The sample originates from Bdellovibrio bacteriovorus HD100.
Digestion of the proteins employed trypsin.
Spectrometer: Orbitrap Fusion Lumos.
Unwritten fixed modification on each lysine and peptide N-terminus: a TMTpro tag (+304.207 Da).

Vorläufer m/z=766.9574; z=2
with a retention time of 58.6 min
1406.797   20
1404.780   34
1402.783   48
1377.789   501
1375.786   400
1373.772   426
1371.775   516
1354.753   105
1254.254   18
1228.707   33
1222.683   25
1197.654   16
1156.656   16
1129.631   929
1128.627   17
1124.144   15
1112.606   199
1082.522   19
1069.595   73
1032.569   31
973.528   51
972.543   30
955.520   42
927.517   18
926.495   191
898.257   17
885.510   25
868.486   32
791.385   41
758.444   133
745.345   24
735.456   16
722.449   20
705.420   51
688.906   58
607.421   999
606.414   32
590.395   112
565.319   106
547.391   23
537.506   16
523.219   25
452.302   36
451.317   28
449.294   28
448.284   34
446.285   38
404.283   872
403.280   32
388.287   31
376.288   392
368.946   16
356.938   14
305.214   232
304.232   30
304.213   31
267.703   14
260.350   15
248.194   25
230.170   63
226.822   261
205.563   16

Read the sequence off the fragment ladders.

Neutral precursor mass: 1531.900 Da, from m/z 766.9574 at charge 2+.

y ladder, starting at 19.018 for water plus a proton, read from the C-terminus:
y2 607.421: +588.403 = tentatively K(+304.21) + R, order unknown
y3 722.449: +115.028 = D
y4 885.510: +163.061 = Y
y5 1032.569: +147.059 = F
y6 1129.631: +97.062 = P
Beyond the last y ion, up to the whole peptide (MH+): 403.28 = V with the terminal +304.21

In the b series, reading runs from the N-terminus and begins at a proton (1.007):
b1 404.283: +403.276 = V with the terminal +304.21
b 926.495: +522.212 = an unresolved gap
Last b ion to whole peptide (MH+, less water): 588.40 = tentatively K(+304.21) + R, order unknown

Putting the steps together: VPFYD[588.403 Da]. This is not a full sequence.

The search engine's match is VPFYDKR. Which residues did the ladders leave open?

K[TMTpro]R weighs 588.403, for the gap of 588.403.
Total: 1531.901 Da calculated, 1531.900 Da from the precursor.

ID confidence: 95%
Peak labels:
intact tag	305.214
a1	376.288
b1	404.283
int PFYD	523.219
y6 2+	565.319
y2-NH3	590.395
y2	607.421
y3-NH3	705.420
y3	722.449
prec-NH3 2+	758.444
y4-NH3	868.486
y4	885.510
b5	926.495
int PFYDK	955.520
y5	1032.569
y6-NH3	1112.606
y6	1129.631